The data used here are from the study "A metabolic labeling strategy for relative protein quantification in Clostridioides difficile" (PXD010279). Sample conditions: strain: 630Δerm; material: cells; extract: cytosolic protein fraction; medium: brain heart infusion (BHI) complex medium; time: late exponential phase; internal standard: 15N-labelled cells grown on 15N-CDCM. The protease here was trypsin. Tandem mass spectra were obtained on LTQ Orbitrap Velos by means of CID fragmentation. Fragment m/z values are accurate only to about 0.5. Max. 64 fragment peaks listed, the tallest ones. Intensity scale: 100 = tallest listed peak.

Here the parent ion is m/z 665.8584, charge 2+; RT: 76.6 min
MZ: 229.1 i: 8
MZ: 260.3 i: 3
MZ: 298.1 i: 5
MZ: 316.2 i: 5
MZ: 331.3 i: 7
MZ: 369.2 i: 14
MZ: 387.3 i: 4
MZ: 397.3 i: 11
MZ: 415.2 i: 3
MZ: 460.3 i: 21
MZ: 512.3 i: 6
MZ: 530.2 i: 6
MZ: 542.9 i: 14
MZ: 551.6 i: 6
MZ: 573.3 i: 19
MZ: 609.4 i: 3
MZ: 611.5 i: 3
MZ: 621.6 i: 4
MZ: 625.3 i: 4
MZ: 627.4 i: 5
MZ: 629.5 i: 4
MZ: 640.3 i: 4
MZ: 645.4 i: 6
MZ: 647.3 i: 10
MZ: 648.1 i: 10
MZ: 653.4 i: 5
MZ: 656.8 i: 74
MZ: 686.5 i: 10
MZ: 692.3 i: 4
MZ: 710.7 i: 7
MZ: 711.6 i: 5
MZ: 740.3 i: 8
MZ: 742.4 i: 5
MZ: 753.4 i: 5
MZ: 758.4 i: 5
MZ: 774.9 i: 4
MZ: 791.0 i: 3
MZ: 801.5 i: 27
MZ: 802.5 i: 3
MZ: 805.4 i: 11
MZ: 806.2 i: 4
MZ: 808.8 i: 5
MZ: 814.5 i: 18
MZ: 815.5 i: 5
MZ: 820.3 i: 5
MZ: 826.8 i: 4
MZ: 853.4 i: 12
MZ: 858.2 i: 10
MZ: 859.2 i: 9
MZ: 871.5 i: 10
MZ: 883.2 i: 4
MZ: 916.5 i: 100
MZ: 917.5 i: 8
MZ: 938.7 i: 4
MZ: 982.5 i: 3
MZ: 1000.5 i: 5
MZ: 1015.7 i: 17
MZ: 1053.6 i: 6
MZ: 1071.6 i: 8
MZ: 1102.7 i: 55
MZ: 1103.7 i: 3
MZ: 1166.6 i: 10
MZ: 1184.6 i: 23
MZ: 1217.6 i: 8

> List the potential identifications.
LDSVDDLLEAIK [0.99]

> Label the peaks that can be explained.
b2 = 229.1, y2 = 260.3, b3-H2O = 298.1, b3 = 316.2, y3 = 331.3, a4 = 387.3, b4-H2O = 397.3, b4 = 415.2, y4 = 460.3, b5-H2O = 512.3, b5 = 530.2, y10-H2O++ = 542.9, y5 = 573.3, y11++ = 609.4, b6-H2O = 627.4, b6 = 645.4, precursor-H2O++ = 656.8, y6 = 686.5, b7-H2O = 740.3, b7 = 758.4, y7 = 801.5, y7 13C = 802.5, b8-H2O = 853.4, b8 = 871.5, y8 = 916.5, y8 13C = 917.5, b9-H2O = 982.5, b9 = 1000.5, y9 = 1015.7, b10-H2O = 1053.6, b10 = 1071.6, y10 = 1102.7, y10 13C = 1103.7, b11-H2O = 1166.6, b11 = 1184.6, y11 = 1217.6

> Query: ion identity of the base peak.
The signal at m/z 916.5 corresponds to y8, namely the last 8 residues (DDLLEAIK), charge 1+.

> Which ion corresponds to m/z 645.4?
The peak at m/z 645.4 belongs to b6, i.e. the first 6 residues (LDSVDD), charge 1+.

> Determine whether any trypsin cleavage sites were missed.
None were missed.

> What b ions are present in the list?
b2, b3, b4, b5, b6, b7, b8, b9, b10 and b11.